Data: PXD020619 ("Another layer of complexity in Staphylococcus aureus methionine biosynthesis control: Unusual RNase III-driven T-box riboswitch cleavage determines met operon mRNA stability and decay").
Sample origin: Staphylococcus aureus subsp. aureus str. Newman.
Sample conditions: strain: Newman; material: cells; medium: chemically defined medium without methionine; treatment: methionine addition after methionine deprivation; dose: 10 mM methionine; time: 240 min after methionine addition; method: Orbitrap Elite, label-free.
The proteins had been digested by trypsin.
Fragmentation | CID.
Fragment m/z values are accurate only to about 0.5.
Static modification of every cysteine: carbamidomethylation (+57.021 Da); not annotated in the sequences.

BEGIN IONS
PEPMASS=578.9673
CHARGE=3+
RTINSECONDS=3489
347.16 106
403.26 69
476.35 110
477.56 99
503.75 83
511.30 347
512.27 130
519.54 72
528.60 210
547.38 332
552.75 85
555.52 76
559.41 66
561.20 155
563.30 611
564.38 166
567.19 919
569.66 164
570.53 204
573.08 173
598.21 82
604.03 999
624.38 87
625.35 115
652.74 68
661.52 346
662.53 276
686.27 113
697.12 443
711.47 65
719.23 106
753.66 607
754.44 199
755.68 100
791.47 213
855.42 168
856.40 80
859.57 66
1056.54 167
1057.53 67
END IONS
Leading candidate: QTIADLSSKEVSEATR [99%]
Modified residues: none
Formula: C71H123N21O29
Intensity explained: 61%
Cleavages seen: 10 of 15
Residues the ladder does not order: Q1-T2, S8-K9, E10-V11, A14-R16
Peak annotations: 347.16 -> y3, 403.26 -> y11+++, 476.35 -> y4, 503.75 -> y9++, 511.30 -> b5-H2O, 512.27 -> b5-H2O iso1, 528.60 -> b10-H2O++, 547.38 -> y10++, 563.30 -> y5, 564.38 -> y5 iso1, 573.08 -> precursor-H2O+++, 604.03 -> y11++, 624.38 -> b6-H2O, 625.35 -> b6-NH3, 661.52 -> y12++, 697.12 -> y13++, 711.47 -> b7-H2O, 753.66 -> y14++, 791.47 -> y7